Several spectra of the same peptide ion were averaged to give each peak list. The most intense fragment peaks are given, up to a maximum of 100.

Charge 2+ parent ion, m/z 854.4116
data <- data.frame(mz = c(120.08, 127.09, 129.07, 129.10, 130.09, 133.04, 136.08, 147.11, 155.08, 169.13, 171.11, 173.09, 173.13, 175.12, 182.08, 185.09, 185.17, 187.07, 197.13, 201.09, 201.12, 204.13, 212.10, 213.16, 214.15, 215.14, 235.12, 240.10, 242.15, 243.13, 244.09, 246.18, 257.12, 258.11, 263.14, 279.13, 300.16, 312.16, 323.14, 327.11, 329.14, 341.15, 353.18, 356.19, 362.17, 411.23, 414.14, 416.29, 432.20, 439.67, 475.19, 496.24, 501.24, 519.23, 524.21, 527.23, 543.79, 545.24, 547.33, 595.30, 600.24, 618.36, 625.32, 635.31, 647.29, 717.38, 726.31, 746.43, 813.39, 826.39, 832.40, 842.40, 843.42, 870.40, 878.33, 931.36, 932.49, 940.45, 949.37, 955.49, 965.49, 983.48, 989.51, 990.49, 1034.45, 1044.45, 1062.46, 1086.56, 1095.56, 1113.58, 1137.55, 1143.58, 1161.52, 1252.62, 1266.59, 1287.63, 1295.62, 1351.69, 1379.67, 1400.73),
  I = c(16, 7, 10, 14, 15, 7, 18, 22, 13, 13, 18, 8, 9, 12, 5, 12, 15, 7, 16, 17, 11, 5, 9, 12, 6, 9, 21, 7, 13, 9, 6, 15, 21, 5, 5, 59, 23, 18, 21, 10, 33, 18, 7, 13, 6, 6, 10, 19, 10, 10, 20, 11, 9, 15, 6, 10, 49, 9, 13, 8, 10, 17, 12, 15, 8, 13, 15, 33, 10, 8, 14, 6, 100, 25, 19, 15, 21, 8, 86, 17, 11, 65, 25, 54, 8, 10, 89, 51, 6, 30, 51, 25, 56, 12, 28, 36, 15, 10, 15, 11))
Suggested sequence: AEQLEFFPVQSPC[Carbamidomethyl]R [very high]
Formula: C76H114N20O23S
Monoisotopic mass: 1706.8086 Da
Species: Escherichia coli
Order taken from the database: A1-E2, P8-V9, P12-C13
Identified fragments: y1+ at 175.12, y3+ at 432.20, y4+ at 519.23, y5+ at 647.29, y7+ at 843.42, y8+ at 990.49, y9+ at 1137.55, y10+ at 1266.59, y11+ at 1379.67, b2+ at 201.09, b3+ at 329.14, y7-NH3+ at 826.39, a2+ at 173.09, F immonium at 120.08, C(cam) immonium at 133.04

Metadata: Taxonomy: Escherichia coli. Peptide fragmentation: HCD.